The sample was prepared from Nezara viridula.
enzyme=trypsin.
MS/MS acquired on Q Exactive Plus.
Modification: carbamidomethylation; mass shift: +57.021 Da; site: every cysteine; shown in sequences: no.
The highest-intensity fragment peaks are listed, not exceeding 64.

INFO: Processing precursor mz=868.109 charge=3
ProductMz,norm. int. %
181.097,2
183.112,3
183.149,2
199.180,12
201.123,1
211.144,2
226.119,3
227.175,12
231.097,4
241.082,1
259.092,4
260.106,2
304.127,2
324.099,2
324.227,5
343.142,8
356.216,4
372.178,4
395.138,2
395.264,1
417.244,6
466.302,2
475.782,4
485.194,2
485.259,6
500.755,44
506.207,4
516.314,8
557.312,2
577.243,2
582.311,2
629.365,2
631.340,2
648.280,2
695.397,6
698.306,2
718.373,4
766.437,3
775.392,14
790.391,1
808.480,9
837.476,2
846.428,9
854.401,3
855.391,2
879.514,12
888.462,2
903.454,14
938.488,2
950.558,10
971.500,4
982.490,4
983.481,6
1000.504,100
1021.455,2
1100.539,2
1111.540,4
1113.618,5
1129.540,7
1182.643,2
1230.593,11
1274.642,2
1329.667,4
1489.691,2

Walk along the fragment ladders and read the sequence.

Precursor neutral mass is 2601.305 Da (m/z 868.109, charge state 3+).

y series, reading in from the C-terminus, initial value water plus a proton (19.018):
y 417.244: +398.226 = residues left unassigned
y 516.314: +99.070 = V
y 631.340: +115.026 = D
y 718.373: +87.033 = S
y 775.392: +57.019 = G
y 846.428: +71.036 = A
y 903.454: +57.026 = G
y 1000.504: +97.050 = P
y 1129.540: +129.036 = E
y 1230.593: +101.053 = T
y 1329.667: +99.074 = V
y 1489.691: +160.024 = C(+57.02)
Between the last y ion and the whole peptide (MH+): 1112.62 = residues left unassigned

b ladder, read from the N-terminal end, beginning with a proton (1.007):
b2 227.175: +226.168 = possibly L/I + L/I
b3 356.216: +129.041 = E
b4 485.259: +129.043 = E
b5 582.311: +97.052 = P
b6 695.397: +113.086 = L/I
b7 808.480: +113.083 = L/I
b8 879.514: +71.034 = A
b9 950.558: +71.044 = A
b10 1113.618: +163.060 = Y

The steps fix <gap 226.168>EEPLLAAYCVTEPGAGSDV<gap 398.226>, where a mass stands for residues that they leave open. Each L may be isoleucine.

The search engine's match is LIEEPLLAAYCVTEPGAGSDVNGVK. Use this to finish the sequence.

226.168 Da is LI, whose residues add up to 226.168.
398.226 Da is NGVK, whose residues add up to 398.228.
Total: 2601.300 Da calculated, 2601.305 Da from the precursor.

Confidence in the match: 0.99
Matched peaks: [(183.112, "internal-VT-H2O"), (183.149, "internal-PL-CO"), (199.180, "a2"), (201.123, "internal-VT"), (211.144, "internal-PL"), (226.119, "internal-PGA"), (227.175, "b2"), (231.097, "internal-TE"), (241.082, "internal-EE-H2O"), (259.092, "internal-EE"), (260.106, "internal-CV"), (324.099, "internal-YC"), (324.227, "internal-PLL"), (356.216, "b3"), (372.178, "internal-IEE"), (395.138, "internal-AYC"), (395.264, "internal-PLLA"), (417.244, "y4"), (466.302, "internal-PLLAA"), (485.194, "internal-PGAGSD"), (485.259, "b4"), (500.755, "y11 2+"), (516.314, "y5"), (582.311, "b5"), (629.365, "internal-PLLAAY"), (631.340, "y6"), (695.397, "b6"), (718.373, "y7"), (775.392, "y8"), (808.480, "b7"), (846.428, "y9"), (879.514, "b8"), (903.454, "y10"), (950.558, "b9"), (982.490, "y11-H2O"), (983.481, "y11-NH3"), (1000.504, "y11"), (1111.540, "y12-H2O"), (1113.618, "b10"), (1129.540, "y12"), (1230.593, "y13"), (1329.667, "y14"), (1489.691, "y15")]